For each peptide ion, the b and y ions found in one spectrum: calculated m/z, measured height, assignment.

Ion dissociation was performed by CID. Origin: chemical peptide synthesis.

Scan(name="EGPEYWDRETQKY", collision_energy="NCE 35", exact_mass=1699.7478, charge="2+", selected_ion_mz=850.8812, masses=np.array([310.176, 413.167, 438.235, 539.282, 563.270, 576.230, 632.267, 644.801, 668.325, 696.297, 757.849, 760.344, 762.309, 786.360, 824.426, 877.336, 939.453, 1033.437, 1125.532, 1162.480, 1263.528, 1288.596, 1391.586]), heights=np.array([12, 2, 2, 8, 2, 6, 4, 10, 12, 12, 53, 51, 8, 100, 80, 12, 16, 6, 33, 14, 20, 16, 43]), annotation=["y2", "b4", "y3", "y4", "y8++", "b5", "b10++", "y9++", "y5", "b11++", "y11++", "b12++", "b6", "y12++", "y6", "b7", "y7", "b8", "y8", "b9", "b10", "y9", "b11"])

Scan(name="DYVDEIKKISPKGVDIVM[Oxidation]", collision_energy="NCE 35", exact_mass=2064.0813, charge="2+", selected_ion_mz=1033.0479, masses=np.array([378.166, 493.233, 552.800, 622.235, 644.843, 649.323, 665.892, 708.890, 722.434, 735.320, 737.401, 777.417, 786.935, 844.469, 863.415, 874.470, 894.003, 900.991, 950.525, 961.502, 975.534, 991.509, 1074.586, 1104.594, 1191.626, 1202.681, 1330.776, 1416.773, 1443.860, 1473.795, 1572.863, 1687.890, 1800.974, 1900.043]), heights=np.array([2, 4, 1, 11, 1, 4, 2, 2, 2, 11, 2, 6, 18, 30, 2, 28, 7, 27, 100, 40, 31, 25, 16, 35, 25, 22, 11, 7, 2, 1, 7, 7, 2, 1]), annotation=["b3", "y4", "b9++", "b5", "b11++", "y6", "y12++", "b12++", "y13++", "b6", "b13++", "y7", "b14++", "y15++", "b7", "y8", "y16++", "b16++", "b17++", "y9", "y17++", "b8", "y10", "b9", "b10", "y11", "y12", "b12", "y13", "b13", "b14", "b15", "b16", "b17"])

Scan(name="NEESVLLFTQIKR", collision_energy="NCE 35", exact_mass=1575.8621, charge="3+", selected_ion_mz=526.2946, masses=np.array([244.093, 323.206, 373.135, 396.740, 453.282, 509.824, 559.236, 602.874, 667.396, 731.917]), heights=np.array([9, 2, 3, 5, 10, 16, 8, 30, 100, 9]), annotation=["b2", "y5++", "b3", "y6++", "y7++", "y8++", "b5", "y10++", "y11++", "y12++"])

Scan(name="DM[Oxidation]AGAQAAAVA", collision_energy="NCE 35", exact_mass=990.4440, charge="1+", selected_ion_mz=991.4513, masses=np.array([590.224, 661.261, 732.298, 803.335, 902.404]), heights=np.array([2, 4, 9, 24, 100]), annotation=["b6", "b7", "b8", "b9", "b10"])

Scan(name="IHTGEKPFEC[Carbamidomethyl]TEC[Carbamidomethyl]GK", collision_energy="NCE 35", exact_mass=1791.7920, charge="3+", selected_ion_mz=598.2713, masses=np.array([251.150, 352.198, 364.165, 520.264, 564.228, 628.276, 715.324, 721.308, 754.286, 763.410, 771.832, 823.851, 840.361, 883.328, 1127.450]), heights=np.array([26, 3, 5, 1, 7, 5, 2, 17, 8, 29, 100, 4, 1, 3, 6]), annotation=["b2", "b3", "y3", "b9++", "y9++", "y10++", "b12++", "y12++", "y6", "b7", "y13++", "b14++", "y14++", "y7", "y9"])